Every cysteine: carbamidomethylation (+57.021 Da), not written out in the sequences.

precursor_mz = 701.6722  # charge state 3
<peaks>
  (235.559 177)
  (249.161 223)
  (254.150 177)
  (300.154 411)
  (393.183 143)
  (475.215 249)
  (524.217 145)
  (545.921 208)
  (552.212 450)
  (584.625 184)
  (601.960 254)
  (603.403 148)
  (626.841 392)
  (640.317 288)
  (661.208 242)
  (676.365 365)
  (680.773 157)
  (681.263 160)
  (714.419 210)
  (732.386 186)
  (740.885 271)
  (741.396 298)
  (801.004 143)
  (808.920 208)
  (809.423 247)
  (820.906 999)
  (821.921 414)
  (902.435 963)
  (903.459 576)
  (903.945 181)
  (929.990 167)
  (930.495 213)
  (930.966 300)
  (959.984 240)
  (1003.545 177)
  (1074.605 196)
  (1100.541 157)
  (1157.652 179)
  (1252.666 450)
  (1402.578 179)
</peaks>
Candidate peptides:
#1 ADIYCEVCEYVVKEVVK (confidence 0.90)
PTMs: only the fixed ones; Chemical formula: C93H147N21O30S2; Precursor error: -5.5 ppm; Backbone bonds with an ion: 6 of 16; Observed mass: 2101.995 Da; Residues whose order the peaks leave open: A1-I3, C8-V11, V12-K17
Peak identities: 300.154 b3, 552.212 DIYC internal, 601.960 y14³⁺, 626.841 y10²⁺, 676.365 y11²⁺, 732.386 y12-NH3²⁺, 740.885 y12²⁺, 820.906 y13²⁺, 902.435 y14²⁺, 1074.605 y9-H2O, 1252.666 y10, 1402.578 b11

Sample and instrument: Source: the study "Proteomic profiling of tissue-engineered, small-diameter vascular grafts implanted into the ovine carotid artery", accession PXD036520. The sample derives from Ovis aries. Enzyme used for proteolysis: trypsin. Analysis was carried out on timsTOF Pro.